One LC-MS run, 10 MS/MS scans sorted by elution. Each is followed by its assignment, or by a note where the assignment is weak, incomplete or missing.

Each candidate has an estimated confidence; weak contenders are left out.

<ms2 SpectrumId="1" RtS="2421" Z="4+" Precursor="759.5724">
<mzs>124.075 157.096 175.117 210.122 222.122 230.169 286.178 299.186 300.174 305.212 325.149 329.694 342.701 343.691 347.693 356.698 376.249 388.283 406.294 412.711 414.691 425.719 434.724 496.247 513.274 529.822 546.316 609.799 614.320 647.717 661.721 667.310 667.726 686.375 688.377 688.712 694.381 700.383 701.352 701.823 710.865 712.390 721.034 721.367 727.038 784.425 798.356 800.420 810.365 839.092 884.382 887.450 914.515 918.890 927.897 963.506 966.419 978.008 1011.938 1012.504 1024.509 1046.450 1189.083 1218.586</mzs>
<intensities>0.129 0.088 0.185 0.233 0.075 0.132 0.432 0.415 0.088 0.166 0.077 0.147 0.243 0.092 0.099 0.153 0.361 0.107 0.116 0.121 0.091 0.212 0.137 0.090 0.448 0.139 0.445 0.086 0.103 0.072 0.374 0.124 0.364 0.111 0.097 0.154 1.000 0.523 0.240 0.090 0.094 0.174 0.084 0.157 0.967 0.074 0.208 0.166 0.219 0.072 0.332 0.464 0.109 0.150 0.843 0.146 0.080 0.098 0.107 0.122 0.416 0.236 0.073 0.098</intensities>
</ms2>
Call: [TMTpro]-ATS[Phospho]PSSS[Phospho]VSGDFDDGHHSVSTPGPSR (prob. 35%); [TMTpro]-ATS[Phospho]PSSSVS[Phospho]GDFDDGHHSVSTPGPSR (prob. 20%); [TMTpro]-ATS[Phospho]PS[Phospho]SSVSGDFDDGHHSVSTPGPSR (prob. 20%); [TMTpro]-ATS[Phospho]PSS[Phospho]SVSGDFDDGHHSVSTPGPSR (prob. 20%)
Peak labels under the best match: y1 (175.117); intact tag (305.212); b1 (376.249); y5-NH3 (496.247); y5 (513.274); b3-H3PO4 (546.316); y12²⁺ (609.799); y6 (614.320); y13²⁺ (667.310); y7 (701.352); y15²⁺ (798.356); y8 (800.420); b5-H2O (810.365); y17²⁺ (884.382); y9 (887.450); y18-H2O²⁺ (918.890); y18²⁺ (927.897); y20-H3PO4²⁺ (1011.938); y10 (1024.509); y12 (1218.586)

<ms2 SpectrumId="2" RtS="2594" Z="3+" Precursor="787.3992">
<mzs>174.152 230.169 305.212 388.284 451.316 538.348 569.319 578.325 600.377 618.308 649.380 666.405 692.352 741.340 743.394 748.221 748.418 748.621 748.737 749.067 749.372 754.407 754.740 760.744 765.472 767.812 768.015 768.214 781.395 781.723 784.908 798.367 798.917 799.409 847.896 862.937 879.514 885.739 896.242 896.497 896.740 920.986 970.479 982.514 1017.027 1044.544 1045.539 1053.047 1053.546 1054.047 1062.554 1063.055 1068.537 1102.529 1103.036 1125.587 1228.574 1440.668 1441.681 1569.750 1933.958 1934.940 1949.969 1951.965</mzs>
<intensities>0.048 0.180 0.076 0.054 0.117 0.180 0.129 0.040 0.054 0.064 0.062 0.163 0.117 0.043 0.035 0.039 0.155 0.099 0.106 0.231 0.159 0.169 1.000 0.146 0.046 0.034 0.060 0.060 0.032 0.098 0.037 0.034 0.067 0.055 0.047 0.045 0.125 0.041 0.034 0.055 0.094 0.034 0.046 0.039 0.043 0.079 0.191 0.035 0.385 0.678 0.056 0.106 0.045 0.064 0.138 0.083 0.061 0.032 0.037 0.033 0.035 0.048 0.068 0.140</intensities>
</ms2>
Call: [TMTpro]-S[Phospho]K[TMTpro]SEDMDNVQSK[TMTpro] (prob. 65%); [TMTpro]-SK[TMTpro]S[Phospho]EDMDNVQSK[TMTpro] (prob. 35%)
Peak labels under the best match: intact tag (305.212); y1 (451.316); y2 (538.348); b5-H3PO4²⁺ (569.319); b5²⁺ (618.308); y3-NH3 (649.380); y3 (666.405); b7-H3PO4²⁺ (692.352); b7²⁺ (741.340); b8-H3PO4²⁺ (749.372); prec-H3PO4³⁺ (754.740); y4 (765.472); prec-H2O³⁺ (781.395); prec-NH3³⁺ (781.723); b8²⁺ (798.367); b9²⁺ (847.896); b10-H3PO4²⁺ (862.937); y5 (879.514); y7 (1125.587)

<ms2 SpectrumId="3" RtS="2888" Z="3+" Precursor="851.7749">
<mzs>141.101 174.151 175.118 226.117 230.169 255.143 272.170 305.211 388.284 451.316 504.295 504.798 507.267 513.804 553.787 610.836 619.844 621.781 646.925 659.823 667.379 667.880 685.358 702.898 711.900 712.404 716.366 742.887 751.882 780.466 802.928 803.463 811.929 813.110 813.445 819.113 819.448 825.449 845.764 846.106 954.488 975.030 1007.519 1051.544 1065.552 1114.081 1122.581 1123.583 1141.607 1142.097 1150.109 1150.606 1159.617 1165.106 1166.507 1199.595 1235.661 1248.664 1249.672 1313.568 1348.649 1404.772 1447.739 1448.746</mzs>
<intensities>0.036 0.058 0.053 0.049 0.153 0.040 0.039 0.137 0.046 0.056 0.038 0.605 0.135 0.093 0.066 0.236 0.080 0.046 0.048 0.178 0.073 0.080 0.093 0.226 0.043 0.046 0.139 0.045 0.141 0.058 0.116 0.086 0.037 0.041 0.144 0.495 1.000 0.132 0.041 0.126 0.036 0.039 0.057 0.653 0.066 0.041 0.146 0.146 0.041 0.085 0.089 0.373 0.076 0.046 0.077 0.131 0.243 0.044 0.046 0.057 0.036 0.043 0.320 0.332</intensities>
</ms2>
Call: [TMTpro]-SDK[TMTpro]S[Phospho]PDLAPTPAPQSTPR (prob. 99%)
Peak labels: y1 (175.118); int. PQ (226.117); y2-NH3 (255.143); y2 (272.170); intact tag (305.211); b4-H3PO4²⁺ (504.798); b2 (507.267); b4²⁺ (553.787); b6-H3PO4²⁺ (610.836); b6²⁺ (659.823); b7-H3PO4²⁺ (667.379); b7-H3PO4²⁺ iso1 (667.880); y6 (685.358); b8-H3PO4²⁺ (702.898); b7²⁺ (716.366); b8-H2O²⁺ (742.887); b8²⁺ (751.882); prec-H3PO4³⁺ (819.113); prec-H3PO4³⁺ iso1 (819.448); prec-H2O³⁺ (845.764); prec-NH3³⁺ (846.106); y9 (954.488); y16-H3PO4²⁺ (975.030); y10 (1051.544); y11 (1122.581); y11 iso1 (1123.583); y12 (1235.661); b8-H3PO4 (1404.772); y14 (1447.739); y14 iso1 (1448.746)

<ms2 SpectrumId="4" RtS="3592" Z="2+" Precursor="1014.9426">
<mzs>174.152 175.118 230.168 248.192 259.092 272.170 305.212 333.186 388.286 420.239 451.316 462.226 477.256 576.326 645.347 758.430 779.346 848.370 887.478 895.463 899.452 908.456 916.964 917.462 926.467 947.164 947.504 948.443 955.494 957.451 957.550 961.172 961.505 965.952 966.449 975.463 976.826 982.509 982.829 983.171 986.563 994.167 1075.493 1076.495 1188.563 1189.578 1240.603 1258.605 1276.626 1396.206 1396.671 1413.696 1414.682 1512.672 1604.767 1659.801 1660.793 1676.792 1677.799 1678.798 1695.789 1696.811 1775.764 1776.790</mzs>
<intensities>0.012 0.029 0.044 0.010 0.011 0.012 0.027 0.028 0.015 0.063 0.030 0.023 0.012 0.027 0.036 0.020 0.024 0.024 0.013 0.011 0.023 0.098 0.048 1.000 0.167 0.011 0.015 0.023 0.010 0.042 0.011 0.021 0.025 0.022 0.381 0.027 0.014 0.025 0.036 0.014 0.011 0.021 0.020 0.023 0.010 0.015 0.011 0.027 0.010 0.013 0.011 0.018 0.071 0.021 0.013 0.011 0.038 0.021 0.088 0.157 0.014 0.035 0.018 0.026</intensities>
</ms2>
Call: [TMTpro]-DGVS[Phospho]LGAVS[Phospho]STEEASR (prob. 95%)
Peak labels: y1 (175.118); intact tag (305.212); y3 (333.186); b1 (420.239); y4 (462.226); b2 (477.256); b3 (576.326); b4-H3PO4 (645.347); b5-H3PO4 (758.430); y7 (779.346); y8-H3PO4 (848.370); prec-H3PO4²⁺ (965.952); b7-H2O (966.449); y11-H3PO4 (1075.493); y11-H3PO4 iso1 (1076.495); y12-H3PO4 (1188.563)

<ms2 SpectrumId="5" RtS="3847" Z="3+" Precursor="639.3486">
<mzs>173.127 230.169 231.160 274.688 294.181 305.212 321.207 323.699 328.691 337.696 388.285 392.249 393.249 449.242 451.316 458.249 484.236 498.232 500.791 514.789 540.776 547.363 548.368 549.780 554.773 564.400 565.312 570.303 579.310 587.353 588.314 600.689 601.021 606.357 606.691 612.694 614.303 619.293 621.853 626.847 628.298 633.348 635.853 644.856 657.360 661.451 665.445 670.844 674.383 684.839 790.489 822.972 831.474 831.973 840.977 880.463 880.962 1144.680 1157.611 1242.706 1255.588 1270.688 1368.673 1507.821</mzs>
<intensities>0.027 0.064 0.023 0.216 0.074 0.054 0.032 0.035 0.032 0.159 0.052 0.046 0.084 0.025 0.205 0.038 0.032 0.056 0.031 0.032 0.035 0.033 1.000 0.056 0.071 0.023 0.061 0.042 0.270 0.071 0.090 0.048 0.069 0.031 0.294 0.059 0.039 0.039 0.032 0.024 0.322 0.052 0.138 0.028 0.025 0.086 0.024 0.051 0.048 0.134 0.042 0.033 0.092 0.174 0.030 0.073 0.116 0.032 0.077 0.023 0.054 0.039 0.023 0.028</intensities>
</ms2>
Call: [TMTpro]-RGS[Phospho]SPGSLEIPK[TMTpro] (prob. 80%); [TMTpro]-RGSS[Phospho]PGSLEIPK[TMTpro] (prob. 20%)
Peak labels under the best match: b1²⁺ (231.160); y2²⁺ (274.688); b3-H3PO4²⁺ (294.181); intact tag (305.212); b4-H3PO4²⁺ (337.696); y1 (451.316); b7-H3PO4²⁺ (458.249); int. PGSLE (484.236); b7-H2O²⁺ (498.232); b8-H3PO4²⁺ (514.789); y2 (548.368); b8-H2O²⁺ (554.773); b9-H3PO4²⁺ (579.310); b3-H3PO4 (587.353); prec-H3PO4³⁺ (606.691); b9-H2O²⁺ (619.293); b9²⁺ (628.298); prec-H2O³⁺ (633.348); b10-H3PO4²⁺ (635.853); y3 (661.451); b4-H3PO4 (674.383); b10²⁺ (684.839); y4 (790.489); y8 (1144.680); b9-H3PO4 (1157.611); b9 (1255.588); b10-H3PO4 (1270.688); b10 (1368.673)

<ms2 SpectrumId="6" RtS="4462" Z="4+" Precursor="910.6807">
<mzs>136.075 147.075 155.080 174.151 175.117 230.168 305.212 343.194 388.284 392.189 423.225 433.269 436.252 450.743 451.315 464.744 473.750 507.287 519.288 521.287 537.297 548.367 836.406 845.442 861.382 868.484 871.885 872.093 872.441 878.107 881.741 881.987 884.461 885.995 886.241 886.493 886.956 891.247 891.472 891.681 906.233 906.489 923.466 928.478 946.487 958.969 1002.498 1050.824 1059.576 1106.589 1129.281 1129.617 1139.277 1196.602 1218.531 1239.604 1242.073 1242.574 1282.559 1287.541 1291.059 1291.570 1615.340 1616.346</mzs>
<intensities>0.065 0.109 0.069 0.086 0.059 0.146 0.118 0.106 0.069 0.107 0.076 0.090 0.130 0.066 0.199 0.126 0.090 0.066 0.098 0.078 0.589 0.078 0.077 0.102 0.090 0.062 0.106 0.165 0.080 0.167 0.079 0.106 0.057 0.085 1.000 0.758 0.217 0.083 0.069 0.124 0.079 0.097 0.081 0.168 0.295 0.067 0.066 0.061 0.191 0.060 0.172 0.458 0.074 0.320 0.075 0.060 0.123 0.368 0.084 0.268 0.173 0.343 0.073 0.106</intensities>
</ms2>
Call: [TMTpro]-MTPPGGTLPGAEDVYGGSRDT[Phospho]PPHHGVQTPVQ (prob. 55%); [TMTpro]-MTPPGGTLPGAEDVYGGS[Phospho]RDTPPHHGVQTPVQ (prob. 25%); [TMTpro]-MTPPGGTLPGAEDVY[Phospho]GGSRDTPPHHGVQTPVQ (prob. 10%)
Peak labels under the best match: Imm-Y (136.075); y1 (147.075); intact tag (305.212); y3 (343.194); b1 (436.252); b2-H2O (519.288); b2 (537.297); b6 (845.442); b7-H2O (928.478); b7 (946.487); y9 (1002.498); b8 (1059.576); y11 (1196.602); y24-H3PO4²⁺ (1242.073); y24-NH3²⁺ (1282.559); y24²⁺ (1291.059); y24²⁺ iso1 (1291.570)

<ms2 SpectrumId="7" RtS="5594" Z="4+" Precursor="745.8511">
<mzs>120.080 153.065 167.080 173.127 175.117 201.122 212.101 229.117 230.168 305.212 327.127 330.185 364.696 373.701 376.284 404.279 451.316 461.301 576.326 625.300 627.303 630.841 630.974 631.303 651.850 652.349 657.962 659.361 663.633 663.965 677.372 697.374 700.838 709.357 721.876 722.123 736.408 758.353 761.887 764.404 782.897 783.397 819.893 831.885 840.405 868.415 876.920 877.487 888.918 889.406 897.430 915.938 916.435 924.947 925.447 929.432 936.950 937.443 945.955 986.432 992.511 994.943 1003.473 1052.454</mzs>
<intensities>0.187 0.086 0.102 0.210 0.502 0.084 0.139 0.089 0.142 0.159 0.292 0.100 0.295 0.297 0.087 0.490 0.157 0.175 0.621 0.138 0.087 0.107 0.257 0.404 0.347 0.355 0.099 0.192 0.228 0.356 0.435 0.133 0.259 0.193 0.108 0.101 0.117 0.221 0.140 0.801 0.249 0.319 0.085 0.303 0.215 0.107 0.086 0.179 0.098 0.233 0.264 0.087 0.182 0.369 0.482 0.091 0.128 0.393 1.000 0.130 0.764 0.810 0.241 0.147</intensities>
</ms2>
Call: [TMTpro]-VGDTSLDPNDFDFTVTGRGSPS[Phospho]RR (prob. 50%); [TMTpro]-VGDTSLDPNDFDFTVTGRGS[Phospho]PSRR (prob. 40%); [TMTpro]-VGDTSLDPNDFDFT[Phospho]VTGRGSPSRR (prob. 5%)
Peak labels under the best match: Imm-F (120.080); int. SL-CO (173.127); y1 (175.117); int. SL (201.122); int. PN (212.101); int. LD (229.117); intact tag (305.212); int. DPN (327.127); a1 (376.284); b1 (404.279); b2 (461.301); b3 (576.326); y11²⁺ (627.303); y12-H3PO4²⁺ (651.850); y12-H3PO4²⁺ iso1 (652.349); b4-H2O (659.361); y17³⁺ (663.633); y17³⁺ iso1 (663.965); b4 (677.372); y12²⁺ (700.838); y13-H3PO4²⁺ (709.357); a5 (736.408); y13²⁺ (758.353); b5 (764.404); y14-H3PO4²⁺ (782.897); y14-H3PO4²⁺ iso1 (783.397); y14²⁺ (831.885); y15-H3PO4²⁺ (840.405); b6 (877.487); y16-H3PO4²⁺ (897.430); y17-H3PO4²⁺ (945.955); y17-NH3²⁺ (986.432); b7 (992.511); y17²⁺ (994.943); y18-H3PO4²⁺ (1003.473); y18²⁺ (1052.454)

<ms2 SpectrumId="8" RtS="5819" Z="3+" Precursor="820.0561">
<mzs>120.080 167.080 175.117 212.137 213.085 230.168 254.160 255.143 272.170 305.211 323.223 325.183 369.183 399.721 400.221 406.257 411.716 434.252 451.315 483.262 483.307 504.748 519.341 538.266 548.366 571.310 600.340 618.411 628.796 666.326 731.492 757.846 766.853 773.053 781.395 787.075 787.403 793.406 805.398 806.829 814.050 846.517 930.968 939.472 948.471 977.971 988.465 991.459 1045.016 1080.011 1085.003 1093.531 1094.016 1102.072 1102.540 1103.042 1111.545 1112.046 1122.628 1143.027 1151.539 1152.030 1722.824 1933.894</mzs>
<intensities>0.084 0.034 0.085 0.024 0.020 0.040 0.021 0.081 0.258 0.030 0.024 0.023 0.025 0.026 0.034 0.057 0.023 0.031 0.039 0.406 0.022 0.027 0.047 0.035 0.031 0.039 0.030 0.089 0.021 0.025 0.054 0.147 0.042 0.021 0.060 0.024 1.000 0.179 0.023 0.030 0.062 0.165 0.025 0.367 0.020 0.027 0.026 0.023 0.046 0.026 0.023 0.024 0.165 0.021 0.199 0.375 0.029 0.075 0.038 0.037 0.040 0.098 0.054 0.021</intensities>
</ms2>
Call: [TMTpro]-TLVLDFETEGERNS[Phospho]PNPR (prob. 99%)
Peak labels: Imm-F (120.080); y1 (175.117); y2-H2O (254.160); y2-NH3 (255.143); y2 (272.170); intact tag (305.211); y3-NH3 (369.183); b1 (406.257); y7-H3PO4²⁺ (411.716); y4 (483.262); y9-H3PO4²⁺ (504.748); b2 (519.341); b3 (618.411); y6-H3PO4 (666.326); b4 (731.492); y13-H3PO4²⁺ (757.846); prec-H3PO4³⁺ (787.403); y13²⁺ (806.829); prec-H2O³⁺ (814.050); b5 (846.517); b14-H3PO4²⁺ (939.472); y17-H3PO4²⁺ (977.971); b14²⁺ (988.465); b16-H3PO4²⁺ (1045.016); b16-H2O²⁺ (1085.003); b16²⁺ (1094.016); b7 (1122.628)

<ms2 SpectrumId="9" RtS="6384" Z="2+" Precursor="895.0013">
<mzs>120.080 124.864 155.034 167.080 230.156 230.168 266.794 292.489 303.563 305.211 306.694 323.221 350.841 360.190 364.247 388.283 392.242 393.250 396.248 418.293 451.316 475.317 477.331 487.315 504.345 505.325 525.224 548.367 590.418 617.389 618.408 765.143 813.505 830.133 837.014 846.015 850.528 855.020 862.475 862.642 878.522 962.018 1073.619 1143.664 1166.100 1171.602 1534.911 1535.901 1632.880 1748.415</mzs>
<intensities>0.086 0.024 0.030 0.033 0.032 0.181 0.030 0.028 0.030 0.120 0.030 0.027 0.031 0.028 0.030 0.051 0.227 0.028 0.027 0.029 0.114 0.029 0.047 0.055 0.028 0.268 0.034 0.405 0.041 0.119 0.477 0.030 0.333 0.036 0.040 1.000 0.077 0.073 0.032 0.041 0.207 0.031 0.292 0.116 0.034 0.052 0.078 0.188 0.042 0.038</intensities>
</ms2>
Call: [TMTpro]-SILPYPVS[Phospho]PK[TMTpro] (prob. 99%)
Peak labels: intact tag (305.211); int. YPV (360.190); a1 (364.247); b1 (392.242); y1 (451.316); a2 (477.331); b2-H2O (487.315); b2 (505.325); y2 (548.367); a3 (590.418); y3-H3PO4 (617.389); b3 (618.408); y5-H3PO4 (813.505); prec-H3PO4²⁺ (846.015); a5 (850.528); b5 (878.522); y7-H3PO4 (1073.619); b8-H3PO4 (1143.664); y7 (1171.602)

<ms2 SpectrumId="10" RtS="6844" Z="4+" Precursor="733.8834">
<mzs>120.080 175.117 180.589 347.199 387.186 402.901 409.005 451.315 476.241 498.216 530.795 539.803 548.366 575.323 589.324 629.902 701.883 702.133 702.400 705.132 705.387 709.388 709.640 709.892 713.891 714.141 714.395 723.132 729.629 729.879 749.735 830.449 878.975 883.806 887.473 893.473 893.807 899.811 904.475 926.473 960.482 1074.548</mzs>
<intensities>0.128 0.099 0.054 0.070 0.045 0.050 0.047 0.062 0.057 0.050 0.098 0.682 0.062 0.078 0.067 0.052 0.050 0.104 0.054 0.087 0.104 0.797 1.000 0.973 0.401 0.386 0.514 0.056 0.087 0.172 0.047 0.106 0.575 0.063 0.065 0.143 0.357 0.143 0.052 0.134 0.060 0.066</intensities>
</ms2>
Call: [TMTpro]-VQRPHSS[Phospho]PPRFVTVEELLETAR (prob. 85%)
Peak labels: Imm-F (120.080); y1 (175.117); y3 (347.199); y4 (476.241); b7-H3PO4²⁺ (539.803); y5 (589.324); y6 (702.400); prec-H3PO4⁴⁺ (709.388); prec-H3PO4⁴⁺ iso1 (709.640); prec-H3PO4⁴⁺ iso2 (709.892); prec-NH3⁴⁺ (729.629); prec-NH3⁴⁺ iso1 (729.879); y14²⁺ (830.449); y15²⁺ (878.975); y8 (960.482)

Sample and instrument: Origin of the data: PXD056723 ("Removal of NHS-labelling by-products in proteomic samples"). Species in the dataset: Homo sapiens and Bos taurus. Sample conditions: strain: Expi293; material: cell line tryptic peptides; treatment: pooled quench conditions; extract: phosphopeptide enriched (Zr IMAC); pooled channels: Tris, hydroxylamine, methylamine quench. The protease here was trypsin. Mass spectrometer: Orbitrap Ascend. Fragmentation method: HCD.